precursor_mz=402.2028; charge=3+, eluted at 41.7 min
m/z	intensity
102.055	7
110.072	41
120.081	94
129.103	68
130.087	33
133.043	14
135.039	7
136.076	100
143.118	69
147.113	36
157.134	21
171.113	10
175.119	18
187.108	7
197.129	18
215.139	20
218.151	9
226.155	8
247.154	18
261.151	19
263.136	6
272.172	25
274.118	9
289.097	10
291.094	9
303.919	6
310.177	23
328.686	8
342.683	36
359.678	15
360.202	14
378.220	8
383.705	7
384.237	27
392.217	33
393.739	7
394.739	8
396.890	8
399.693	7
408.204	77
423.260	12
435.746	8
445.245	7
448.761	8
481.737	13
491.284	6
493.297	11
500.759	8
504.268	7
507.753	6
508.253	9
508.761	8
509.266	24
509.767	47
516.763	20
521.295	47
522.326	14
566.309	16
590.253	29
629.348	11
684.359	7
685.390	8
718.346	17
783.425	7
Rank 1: ELFPKDDQGR
Confidence: confident
Calculated monoisotopic mass: 1203.5884 Da
Precursor error: -1.5 ppm
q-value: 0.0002
Source protein: Aldose reductase-related protein 2 (Akr1b8, P45377)
Taxon: Mus musculus
Assigned peaks:
m/z 102.06: a1
m/z 120.08: F immonium
m/z 175.12: y1
m/z 215.14: a2
m/z 359.68: y6++
m/z 360.20: y3
m/z 399.69: y7-NH3++
m/z 408.20: y7++
m/z 481.74: y8++
m/z 590.25: y5
m/z 718.35: y6
Probably mixed in: RLNHYVLYK, 3+, precursor 402.57. Ions: y1 147.11, y2 310.18, b3 384.24, y3 423.26, b4 521.30, y4 522.33, b5 684.36, y5 685.39, b6 783.43

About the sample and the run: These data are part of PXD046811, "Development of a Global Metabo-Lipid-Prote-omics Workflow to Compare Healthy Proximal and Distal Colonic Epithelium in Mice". The sample was prepared from Mus musculus. Recorded for this sample: genotype: wild type; health: healthy. Proteins were proteolysed with trypsin. Measured on Q Exactive HF-X (HCD).